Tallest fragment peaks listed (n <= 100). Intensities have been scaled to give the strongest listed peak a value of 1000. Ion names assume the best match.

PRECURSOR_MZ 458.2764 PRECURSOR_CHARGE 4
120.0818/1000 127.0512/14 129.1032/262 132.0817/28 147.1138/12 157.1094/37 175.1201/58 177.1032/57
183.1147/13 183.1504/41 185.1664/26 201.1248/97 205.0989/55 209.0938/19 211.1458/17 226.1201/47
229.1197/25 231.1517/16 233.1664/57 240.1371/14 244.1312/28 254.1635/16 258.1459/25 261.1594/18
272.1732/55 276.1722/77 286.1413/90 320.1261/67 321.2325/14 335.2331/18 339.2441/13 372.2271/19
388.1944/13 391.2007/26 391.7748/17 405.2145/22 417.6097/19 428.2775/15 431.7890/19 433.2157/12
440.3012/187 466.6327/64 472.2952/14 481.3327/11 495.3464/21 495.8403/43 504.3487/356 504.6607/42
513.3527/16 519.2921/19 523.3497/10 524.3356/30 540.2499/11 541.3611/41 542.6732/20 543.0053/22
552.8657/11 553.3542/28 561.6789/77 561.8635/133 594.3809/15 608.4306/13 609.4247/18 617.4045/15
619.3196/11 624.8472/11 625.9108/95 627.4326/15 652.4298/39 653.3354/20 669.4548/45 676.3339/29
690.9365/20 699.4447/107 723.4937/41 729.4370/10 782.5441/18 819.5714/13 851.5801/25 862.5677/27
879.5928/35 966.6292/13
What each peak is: 175.1201: y1 | 272.1732: y2 | 428.2775: y3 | 541.3611: y4 | 669.4548: y5 | 335.2331: y5 2+ | 782.5441: y6 | 391.7748: y6 2+ | 879.5928: y7 | 440.3012: y7 2+ | 504.3487: y8 2+ | 561.8635: y9 2+ | 625.9108: y10 2+ | 417.6097: y10 3+ | 699.4447: y11 2+ | 466.6327: y11 3+ | 542.6732: y13 3+ | 561.6789: y14 3+ | 205.0989: b2 | 320.1261: b3 | 433.2157: b4 | 157.1094: y1-H2O | 254.1635: y2-H2O | 523.3497: y4-H2O | 524.3356: y4-NH3 | 652.4298: y5-NH3 | 862.5677: y7-NH3 | 431.7890: y7-NH3 2+ | 495.8403: y8-NH3 2+ | 553.3542: y9-NH3 2+ | 690.9365: y11-NH3 2+ | 177.1032: a2 | 405.2145: a4 | 183.1504: internal PI-CO | 201.1248: internal DI-CO | 211.1458: internal PI | 229.1197: internal DI | 233.1664: internal IF-CO | 244.1312: internal KD | 261.1594: internal IF | 276.1722: internal FK | 286.1413: internal GDI | 339.2441: internal KPI | 372.2271: internal KDK | 391.2007: internal FKD | 495.3464: internal KLRP | 608.4306: internal PIKLR | 120.0818: immonium F | 543.0053: y13 3+ iso1
Suggested sequence: FGDIFKDKPIKLRPR - 0.99
Mods: none | Elemental formula: C86H140N24O20 | Theoretical neutral mass: 1829.0676 Da | Intensity explained: 80% | Bond coverage: 14 of 14 | Species: Homo sapiens | Observed mass: 1829.076 Da | Order taken from the database: none

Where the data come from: organism=Homo sapiens. Fragmentation | HCD.